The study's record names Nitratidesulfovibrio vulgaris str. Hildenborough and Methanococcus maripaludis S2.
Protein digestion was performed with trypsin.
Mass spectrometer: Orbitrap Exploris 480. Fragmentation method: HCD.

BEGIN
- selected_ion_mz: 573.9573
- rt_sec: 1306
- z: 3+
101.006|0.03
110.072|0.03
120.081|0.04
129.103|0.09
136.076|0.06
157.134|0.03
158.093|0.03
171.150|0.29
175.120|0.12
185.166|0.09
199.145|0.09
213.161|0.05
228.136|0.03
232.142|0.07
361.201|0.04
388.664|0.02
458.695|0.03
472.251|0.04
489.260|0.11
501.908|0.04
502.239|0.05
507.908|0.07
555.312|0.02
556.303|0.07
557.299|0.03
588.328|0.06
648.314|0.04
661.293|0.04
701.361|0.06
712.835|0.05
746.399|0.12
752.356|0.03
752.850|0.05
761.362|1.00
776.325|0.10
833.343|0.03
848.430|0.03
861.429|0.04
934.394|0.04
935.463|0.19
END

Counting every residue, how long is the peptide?
14 residues.

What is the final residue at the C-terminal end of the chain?
R, arginine.

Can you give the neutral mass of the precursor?
Computed: 1718.850 Da. Method: (m/z − 1.00728) × 3.

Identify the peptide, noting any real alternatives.
VVPERYDDGTVQWR
Confidence: very strong
Not ruled out: nothing close

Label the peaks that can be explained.
136.076,immonium Y
158.093,y1-NH3
171.150,a2
175.120,y1
199.145,b2
228.136,VQ internal
361.201,y2
489.260,y3
507.908,y12^3
588.328,y4
648.314,y10^2
661.293,PERYD internal
712.835,y11^2
746.399,y6
752.356,y12-H2O^2
752.850,y12-NH3^2
761.362,y12^2
776.325,PERYDD internal
861.429,y7